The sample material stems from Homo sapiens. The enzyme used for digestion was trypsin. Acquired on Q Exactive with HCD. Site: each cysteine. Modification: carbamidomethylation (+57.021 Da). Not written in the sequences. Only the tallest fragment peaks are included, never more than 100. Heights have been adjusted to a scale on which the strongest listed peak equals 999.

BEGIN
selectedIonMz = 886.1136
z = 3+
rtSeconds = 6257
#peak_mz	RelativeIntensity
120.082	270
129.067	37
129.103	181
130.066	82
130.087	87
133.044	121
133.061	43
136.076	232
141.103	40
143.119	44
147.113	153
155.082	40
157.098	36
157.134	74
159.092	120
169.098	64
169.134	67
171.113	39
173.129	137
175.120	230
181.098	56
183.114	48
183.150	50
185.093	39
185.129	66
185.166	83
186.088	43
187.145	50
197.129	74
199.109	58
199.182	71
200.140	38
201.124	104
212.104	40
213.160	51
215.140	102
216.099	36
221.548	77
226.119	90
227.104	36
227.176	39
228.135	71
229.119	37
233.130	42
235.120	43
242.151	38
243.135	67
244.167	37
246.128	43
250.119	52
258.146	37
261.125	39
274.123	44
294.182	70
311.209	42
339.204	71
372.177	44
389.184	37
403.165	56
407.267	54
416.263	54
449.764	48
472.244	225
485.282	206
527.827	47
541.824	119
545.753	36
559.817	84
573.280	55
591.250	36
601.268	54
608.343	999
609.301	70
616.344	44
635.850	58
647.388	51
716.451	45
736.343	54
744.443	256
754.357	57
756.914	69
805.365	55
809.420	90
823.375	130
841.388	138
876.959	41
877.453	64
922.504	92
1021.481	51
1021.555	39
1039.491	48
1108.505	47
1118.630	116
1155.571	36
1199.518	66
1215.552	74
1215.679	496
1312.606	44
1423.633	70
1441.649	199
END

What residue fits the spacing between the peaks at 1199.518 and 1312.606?
The residue mass of leucine or isoleucine (L/I) is 113.084, which matches the gap of 113.088.

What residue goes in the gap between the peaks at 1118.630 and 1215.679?
A residue mass of 97.053, that of proline (P), matches the observed gap of 97.049.

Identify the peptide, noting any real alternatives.
* EPHLNYSPTCLEPPVLSIHPGAID [firm]

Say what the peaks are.
133.044  imm(C(cam))
136.076  imm(Y)
199.109  a2
226.119  int(PGA)
227.104  b2
229.119  y2-H2O
242.151  int(GAI)
294.182  int(PPV)
339.204  int(PGAI)
403.165  int(CLE)
407.267  int(PPVL)
472.244  y5
559.817  y11^2
573.280  b5-H2O
601.268  int(PTCLE)
608.343  y12^2
609.301  y6
647.388  int(PVLSIH)
736.343  b6-H2O
754.357  b6
809.420  y8
823.375  b7-H2O
841.388  b7
922.504  y9
1021.481  b9-H2O
1039.491  b9
1118.630  y11
1199.518  b10
1215.679  y12
1312.606  b11
1423.633  b12-H2O
1441.649  b12

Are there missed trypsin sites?
Count: 0.

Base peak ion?
You are looking at y12^2 at m/z 608.343, which corresponds to the last 12 residues (PPVLSIHPGAID), charge 2+.

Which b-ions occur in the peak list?
b2, b6, b7, b9, b10, b11 and b12.